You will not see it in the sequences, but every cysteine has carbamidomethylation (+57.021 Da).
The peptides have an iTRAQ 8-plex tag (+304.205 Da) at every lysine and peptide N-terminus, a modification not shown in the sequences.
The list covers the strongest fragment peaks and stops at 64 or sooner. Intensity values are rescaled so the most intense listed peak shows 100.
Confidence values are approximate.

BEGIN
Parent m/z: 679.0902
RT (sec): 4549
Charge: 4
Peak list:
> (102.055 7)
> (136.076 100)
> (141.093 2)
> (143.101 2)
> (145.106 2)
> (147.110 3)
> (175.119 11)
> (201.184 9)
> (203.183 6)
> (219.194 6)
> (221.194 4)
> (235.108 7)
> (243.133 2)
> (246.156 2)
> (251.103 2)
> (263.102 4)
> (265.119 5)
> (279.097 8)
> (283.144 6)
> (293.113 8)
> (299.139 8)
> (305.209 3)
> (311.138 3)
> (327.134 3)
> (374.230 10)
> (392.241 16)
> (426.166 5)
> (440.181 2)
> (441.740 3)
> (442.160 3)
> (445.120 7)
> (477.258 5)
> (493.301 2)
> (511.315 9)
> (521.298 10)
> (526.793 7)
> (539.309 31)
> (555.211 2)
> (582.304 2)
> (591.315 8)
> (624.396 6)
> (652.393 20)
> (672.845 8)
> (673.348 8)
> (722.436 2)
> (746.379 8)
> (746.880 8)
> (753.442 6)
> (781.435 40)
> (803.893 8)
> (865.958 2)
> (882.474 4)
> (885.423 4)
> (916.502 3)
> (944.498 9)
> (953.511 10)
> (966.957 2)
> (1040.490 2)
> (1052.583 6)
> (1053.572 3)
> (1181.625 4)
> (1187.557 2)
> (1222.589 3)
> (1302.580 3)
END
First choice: SFLEYYDFYEVACKDR (99%)
PTMs: only the fixed ones; Calculated monoisotopic mass: 2712.3355 Da; Precursor error: -1.4 ppm; Bond coverage: 14 of 15; Protein match: Ubiquitin-conjugating enzyme E2 Z (Ube2z, Q3B7D1); Protein positions: 276-291; Precursor neutral mass: 2712.332 Da
Matched peaks: 102.06 Imm-E, 136.08 Imm-Y, 175.12 y1, 235.11 int. DF-CO, 243.13 int. LE, 251.10 int. YD-CO, 263.10 int. DF, 265.12 int. EY-CO, 279.10 int. YD, 283.14 int. FY-CO, 293.11 int. EY, 299.14 int. YY-CO, 305.21 intact tag, 311.14 int. FY, 327.13 int. YY, 392.24 b1, 426.17 int. YDF, 440.18 int. FYE, 441.74 y4^2, 442.16 int. YYD, 477.26 y5^2, 511.32 a2, 521.30 b2-H2O, 526.79 y6^2, 539.31 b2, 555.21 int. DFYE, 582.30 y7-H2O^2, 591.32 y7^2, 624.40 a3, 652.39 b3, 672.85 y8^2, 673.35 y8^2 M+1, 722.44 y3, 746.38 y9^2, 746.88 y9^2 M+1, 753.44 a4, 781.44 b4, 803.89 y10^2, 882.47 y4, 885.42 y11^2, 916.50 a5, 944.50 b5, 953.51 y5, 966.96 y12^2, 1052.58 y6, 1053.57 y6 M+1, 1181.63 y7, 1222.59 b7

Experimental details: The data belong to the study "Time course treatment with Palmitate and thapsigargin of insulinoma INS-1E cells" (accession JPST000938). Species: Rattus rattus. Experimental condition: material: INS-1E insulinoma cells; strain: INS-1E. Proteins were digested with trypsin. MS2 spectra: HCD, acquired on LTQ Orbitrap Velos.